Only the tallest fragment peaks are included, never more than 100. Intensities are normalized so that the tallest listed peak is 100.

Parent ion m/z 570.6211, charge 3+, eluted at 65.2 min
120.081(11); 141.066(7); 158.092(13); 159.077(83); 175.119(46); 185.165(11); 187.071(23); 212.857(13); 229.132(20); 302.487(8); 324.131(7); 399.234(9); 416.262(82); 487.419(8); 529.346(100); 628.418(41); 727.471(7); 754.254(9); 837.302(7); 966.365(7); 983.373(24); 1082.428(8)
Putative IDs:
1) DAEDDHATQVVLGIAR, 90%
Modified residues: none
Formula: C71H116N22O27
Error: +2.0 ppm
Matched intensity: 84%
Bond coverage: 6 of 15
Observed mass: 1708.841 Da
Order not fixed by the main ion series: D1-A2, E3-Q9, G13-A15
Fragment matches:
| m/z | ion |
|---|---|
| 529.346 | y5 |
| 159.077 | a2 |
| 416.262 | y4 |
| 175.119 | y1 |
| 628.418 | y6 |
| 983.373 | b9 |
| 187.071 | b2 |
| 229.132 | y2-NH3 |
| 158.092 | y1-NH3 |
| 399.234 | y4-NH3 |
| 324.131 | DHA internal |
| 837.302 | b8-H2O |

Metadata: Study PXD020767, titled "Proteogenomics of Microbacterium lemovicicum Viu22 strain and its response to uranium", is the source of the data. Source species: Microbacterium sp. LEw-1055. Conditions of this sample: strain: Viu22. The peptides come from proteins digested with trypsin. Source instrument: Q Exactive HF.